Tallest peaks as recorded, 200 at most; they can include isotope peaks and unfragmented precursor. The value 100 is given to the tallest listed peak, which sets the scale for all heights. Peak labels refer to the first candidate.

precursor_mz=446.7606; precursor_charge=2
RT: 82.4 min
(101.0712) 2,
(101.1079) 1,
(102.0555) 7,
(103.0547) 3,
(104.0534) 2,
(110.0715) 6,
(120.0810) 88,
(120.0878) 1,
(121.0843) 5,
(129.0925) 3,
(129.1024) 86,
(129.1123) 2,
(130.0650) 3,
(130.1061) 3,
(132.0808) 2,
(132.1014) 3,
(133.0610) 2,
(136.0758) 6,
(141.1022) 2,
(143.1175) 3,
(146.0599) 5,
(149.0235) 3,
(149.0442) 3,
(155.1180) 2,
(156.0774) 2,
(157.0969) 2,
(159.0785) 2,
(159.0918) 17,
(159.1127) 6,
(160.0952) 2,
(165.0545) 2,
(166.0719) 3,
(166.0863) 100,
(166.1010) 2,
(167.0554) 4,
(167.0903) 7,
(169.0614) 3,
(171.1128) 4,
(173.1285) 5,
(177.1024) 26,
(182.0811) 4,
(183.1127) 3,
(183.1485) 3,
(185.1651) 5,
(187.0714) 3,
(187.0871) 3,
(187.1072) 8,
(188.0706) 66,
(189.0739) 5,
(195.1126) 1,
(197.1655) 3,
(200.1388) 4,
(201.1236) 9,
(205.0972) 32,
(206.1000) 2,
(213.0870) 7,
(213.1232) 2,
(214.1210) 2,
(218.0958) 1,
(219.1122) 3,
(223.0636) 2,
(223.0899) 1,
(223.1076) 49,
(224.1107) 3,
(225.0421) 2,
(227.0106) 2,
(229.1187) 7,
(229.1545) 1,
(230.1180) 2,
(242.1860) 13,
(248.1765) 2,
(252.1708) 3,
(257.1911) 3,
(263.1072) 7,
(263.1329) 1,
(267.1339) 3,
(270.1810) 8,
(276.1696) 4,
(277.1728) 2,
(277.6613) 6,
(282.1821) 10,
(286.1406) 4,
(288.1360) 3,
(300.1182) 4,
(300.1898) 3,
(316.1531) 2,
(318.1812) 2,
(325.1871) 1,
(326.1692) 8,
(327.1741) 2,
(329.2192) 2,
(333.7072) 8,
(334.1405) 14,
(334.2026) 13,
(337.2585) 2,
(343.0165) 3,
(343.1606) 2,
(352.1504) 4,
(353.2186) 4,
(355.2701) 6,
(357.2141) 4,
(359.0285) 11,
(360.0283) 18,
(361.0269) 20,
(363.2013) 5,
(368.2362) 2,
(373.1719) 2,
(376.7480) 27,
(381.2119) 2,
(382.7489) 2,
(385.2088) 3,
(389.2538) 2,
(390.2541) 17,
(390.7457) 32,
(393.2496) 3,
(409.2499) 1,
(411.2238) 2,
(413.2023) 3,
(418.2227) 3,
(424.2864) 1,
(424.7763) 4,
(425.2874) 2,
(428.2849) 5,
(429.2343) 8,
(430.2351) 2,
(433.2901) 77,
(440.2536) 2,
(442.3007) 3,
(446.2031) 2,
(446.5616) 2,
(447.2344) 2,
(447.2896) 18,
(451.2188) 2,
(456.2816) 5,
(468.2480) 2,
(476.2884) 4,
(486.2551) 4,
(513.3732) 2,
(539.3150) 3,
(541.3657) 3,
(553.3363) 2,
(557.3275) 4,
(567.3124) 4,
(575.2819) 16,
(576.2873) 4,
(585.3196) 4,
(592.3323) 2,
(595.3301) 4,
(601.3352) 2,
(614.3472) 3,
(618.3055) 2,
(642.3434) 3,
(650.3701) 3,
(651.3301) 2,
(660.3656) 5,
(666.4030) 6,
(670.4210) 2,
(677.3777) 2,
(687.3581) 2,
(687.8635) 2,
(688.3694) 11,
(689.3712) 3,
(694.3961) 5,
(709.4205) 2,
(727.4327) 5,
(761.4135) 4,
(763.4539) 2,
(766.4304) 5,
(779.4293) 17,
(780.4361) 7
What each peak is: 166.0863 y1 +F, 223.1076 y2 +G, 352.1504 y3 +E, 451.2188 y4 +V, 651.3301 y6 +LS, 779.4293 y7 +K, 242.1860 b2 +IK, 355.2701 b3 +L, 442.3007 b4 +S, 541.3657 b5 +V, 727.4327 b7 +EG, 205.0972 y2-H2O, 334.1405 y3-H2O, 761.4135 y7-H2O, 381.2119 y7-H2O^2, 337.2585 b3-H2O, 709.4205 b7-H2O, 513.3732 a5, 282.1821 internal LSV-H2O, 286.1406 internal VEG, 300.1898 internal LSV, 329.2192 internal KLS, 373.1719 internal SVEG, 428.2849 internal KLSV, 429.2343 internal LSVE, 101.1079 Imm-K, 102.0555 Imm-E, 120.0810 Imm-F, 121.0843 Imm-F M+1, 167.0903 y1 M+1, 206.1000 y2-H2O M+1, 224.1107 y2 M+1, 430.2351 internal LSVE M+1, 780.4361 y7 M+1
Putative IDs:
  IKLSVEGF | 0.99
Modified residues: none | Theoretical neutral mass: 891.5066 Da | Bond coverage: 7 of 7 | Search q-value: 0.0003 | From protein: Puromycin-sensitive aminopeptidase (NPEPPS, P55786) | Location: 852-859 | Species: Homo sapiens

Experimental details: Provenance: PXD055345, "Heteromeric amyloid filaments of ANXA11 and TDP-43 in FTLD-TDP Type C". The sample was obtained from Homo sapiens. Sarkosyl-insoluble filaments were extracted from cortex of individuals with FTLD-TDP Type C and analysed by chymotryptic peptide mass spectrometry. The aim was to identify the proteins that make up the filaments, including ANXA11 together with TDP-43. Runs are STAGE-tip peptide fractions from two individuals. Experimental condition: material: prefrontal cortex, sarkosyl-insoluble filament extract; clinical group: FTLD-TDP type C; extract: sarkosyl-insoluble, chymotrypsin digest; fraction: 3. The proteins were cleaved with chymotrypsin. How were the spectra acquired? On Q Exactive Plus, using HCD.